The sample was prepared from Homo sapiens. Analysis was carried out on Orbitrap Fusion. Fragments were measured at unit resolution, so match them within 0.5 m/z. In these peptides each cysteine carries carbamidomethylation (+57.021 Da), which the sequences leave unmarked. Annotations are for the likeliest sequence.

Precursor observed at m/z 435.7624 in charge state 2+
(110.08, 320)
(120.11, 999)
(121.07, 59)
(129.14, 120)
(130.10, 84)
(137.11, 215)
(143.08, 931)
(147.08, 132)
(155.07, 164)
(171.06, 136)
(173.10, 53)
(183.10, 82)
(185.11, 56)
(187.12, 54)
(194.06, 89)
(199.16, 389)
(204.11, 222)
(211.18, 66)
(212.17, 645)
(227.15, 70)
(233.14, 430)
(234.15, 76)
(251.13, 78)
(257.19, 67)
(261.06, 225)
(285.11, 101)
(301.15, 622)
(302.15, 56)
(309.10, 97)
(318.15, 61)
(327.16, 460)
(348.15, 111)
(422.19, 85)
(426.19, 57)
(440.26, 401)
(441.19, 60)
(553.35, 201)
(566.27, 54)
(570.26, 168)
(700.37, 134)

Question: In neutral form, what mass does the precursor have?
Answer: (m/z − 1.00728) × 2 = 869.510 Da.

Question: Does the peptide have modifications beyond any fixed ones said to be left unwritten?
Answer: Modified: yes (a heavy SILAC label on K8).

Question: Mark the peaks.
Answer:
mz,ion
155.07,y1 +K(+8.01)
212.17,y2 +G
327.16,y3 +D
440.26,y4 +I
553.35,y5 +I
700.37,y6 +F
171.06,b2 +GL
318.15,b3 +F
137.11,y1-H2O
194.06,y2-H2O
309.10,y3-H2O
422.19,y4-H2O
143.08,a2
120.11,F immonium
441.19,y4 M+1

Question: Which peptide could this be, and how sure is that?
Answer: GLFIIDGK(+8.01), probability 99%

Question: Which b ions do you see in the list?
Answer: b2 and b3.